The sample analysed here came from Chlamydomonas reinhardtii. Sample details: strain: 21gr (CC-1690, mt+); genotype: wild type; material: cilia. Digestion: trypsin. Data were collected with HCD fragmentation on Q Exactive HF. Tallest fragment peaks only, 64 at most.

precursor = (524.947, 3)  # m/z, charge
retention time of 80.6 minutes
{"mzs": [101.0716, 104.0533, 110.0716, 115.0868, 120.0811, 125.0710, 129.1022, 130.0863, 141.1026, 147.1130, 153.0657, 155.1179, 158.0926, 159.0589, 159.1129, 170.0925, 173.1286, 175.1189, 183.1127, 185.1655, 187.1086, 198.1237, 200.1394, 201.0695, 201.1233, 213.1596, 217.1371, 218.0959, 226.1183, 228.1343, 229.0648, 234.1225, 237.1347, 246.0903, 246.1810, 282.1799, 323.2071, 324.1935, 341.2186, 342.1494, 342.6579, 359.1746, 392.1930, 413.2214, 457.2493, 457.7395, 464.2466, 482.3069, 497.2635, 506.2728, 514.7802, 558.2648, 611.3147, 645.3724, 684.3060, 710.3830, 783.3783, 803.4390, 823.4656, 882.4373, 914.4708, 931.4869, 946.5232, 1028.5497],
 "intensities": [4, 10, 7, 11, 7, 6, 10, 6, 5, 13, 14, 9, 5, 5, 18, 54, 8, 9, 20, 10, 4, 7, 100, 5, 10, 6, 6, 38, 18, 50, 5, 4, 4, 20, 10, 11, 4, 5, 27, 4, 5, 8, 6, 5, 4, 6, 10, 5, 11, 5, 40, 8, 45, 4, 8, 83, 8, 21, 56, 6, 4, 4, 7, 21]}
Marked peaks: y1 (147.1130); y2 (246.1810); y3++ (173.1286); y4 (482.3069); y5 (645.3724); y7 (803.4390); y9 (1028.5497); y9++ (514.7802); b2 (246.0903); b3 (359.1746); y1-H2O (129.1022); y1-NH3 (130.0863); y8-NH3 (914.4708); y8-H2O++ (457.2493); y8-NH3++ (457.7395); b2-NH3 (229.0648); b3-NH3 (342.1494); a2 (218.0959); internal-PQGTYH (684.3060); immonium Q (101.0716); immonium M (104.0533); immonium H (110.0716)
Likeliest peptide: NMLSVPQGTYHVVK, 99%
Modified residues: none; Formula: C70H113N19O20S; Intensity explained: 27%; Cleavages seen: 9 of 13; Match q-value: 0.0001; Protein: Flagellar radial spoke protein 2 (RSP2, Q6UBQ3); Residues: 485-498; Taxon: Chlamydomonas reinhardtii; Neutral mass: 1571.819 Da; Order taken from the database: N1-M2, S4-V5, P6-Q7, G8-T9